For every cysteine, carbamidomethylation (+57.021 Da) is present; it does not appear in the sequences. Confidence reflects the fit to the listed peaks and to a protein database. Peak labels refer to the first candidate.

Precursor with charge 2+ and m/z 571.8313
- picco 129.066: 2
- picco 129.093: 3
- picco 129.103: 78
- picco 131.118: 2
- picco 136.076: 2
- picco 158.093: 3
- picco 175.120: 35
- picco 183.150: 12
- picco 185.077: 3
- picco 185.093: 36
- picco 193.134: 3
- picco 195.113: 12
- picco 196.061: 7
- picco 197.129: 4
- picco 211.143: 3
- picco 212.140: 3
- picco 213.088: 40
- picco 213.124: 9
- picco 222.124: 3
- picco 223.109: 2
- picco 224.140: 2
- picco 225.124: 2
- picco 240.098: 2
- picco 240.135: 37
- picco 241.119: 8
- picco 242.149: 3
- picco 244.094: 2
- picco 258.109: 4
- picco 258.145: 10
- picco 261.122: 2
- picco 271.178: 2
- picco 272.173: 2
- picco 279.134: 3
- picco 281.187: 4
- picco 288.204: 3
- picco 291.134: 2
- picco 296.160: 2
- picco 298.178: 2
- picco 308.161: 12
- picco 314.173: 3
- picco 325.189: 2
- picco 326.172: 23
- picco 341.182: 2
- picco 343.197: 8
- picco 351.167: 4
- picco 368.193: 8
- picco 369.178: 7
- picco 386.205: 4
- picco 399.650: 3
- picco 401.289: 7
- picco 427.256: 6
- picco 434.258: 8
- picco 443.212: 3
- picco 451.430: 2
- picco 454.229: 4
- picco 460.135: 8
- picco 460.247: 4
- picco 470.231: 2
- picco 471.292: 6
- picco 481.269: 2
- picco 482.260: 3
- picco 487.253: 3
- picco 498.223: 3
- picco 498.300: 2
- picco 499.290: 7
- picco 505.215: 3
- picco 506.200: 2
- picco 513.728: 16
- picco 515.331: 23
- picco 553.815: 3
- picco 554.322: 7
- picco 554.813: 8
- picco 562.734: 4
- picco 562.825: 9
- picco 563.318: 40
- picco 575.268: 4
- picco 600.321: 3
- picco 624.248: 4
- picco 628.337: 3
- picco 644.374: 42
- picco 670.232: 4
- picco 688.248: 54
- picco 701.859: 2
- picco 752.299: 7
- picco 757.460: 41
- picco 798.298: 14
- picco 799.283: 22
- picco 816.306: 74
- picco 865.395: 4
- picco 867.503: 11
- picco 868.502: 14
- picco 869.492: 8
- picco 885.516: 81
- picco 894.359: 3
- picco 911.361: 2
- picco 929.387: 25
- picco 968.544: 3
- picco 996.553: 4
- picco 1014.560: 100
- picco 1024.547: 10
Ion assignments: 158.093 is y1-NH3, 175.120 is y1, 240.098 is int(EQ-H2O), 240.135 is b2-H2O, 241.119 is b2-NH3, 242.149 is int(QI), 244.094 is int(EN), 258.109 is int(EQ), 258.145 is b2, 271.178 is y2-NH3, 288.204 is y2, 368.193 is b3-H2O, 369.178 is b3-NH3, 386.205 is b3, 401.289 is y3, 434.258 is y7-H2O²⁺, 471.292 is a4, 482.260 is b4-NH3, 498.300 is y4-NH3, 499.290 is b4, 515.331 is y4, 562.825 is precursor-H2O²⁺, 563.318 is precursor-NH3²⁺, 628.337 is b5, 644.374 is y5, 757.460 is y6, 867.503 is y7-H2O, 885.516 is y7, 968.544 is b8, 996.553 is y8-H2O, 1014.560 is y8
Proposed sequence: KEQIENLLR
Match confidence: 99%
PTMs: none
Calculated monoisotopic mass: 1141.6455 Da
Precursor mass error: +2.2 ppm
Bonds covered: 8 of 8
Source protein: Glucose 1,6-bisphosphate synthase (PGM2L1, Q6PCE3)
Residues the ladder does not order: none

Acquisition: The origin of the sample is Homo sapiens. Fragmentation by HCD.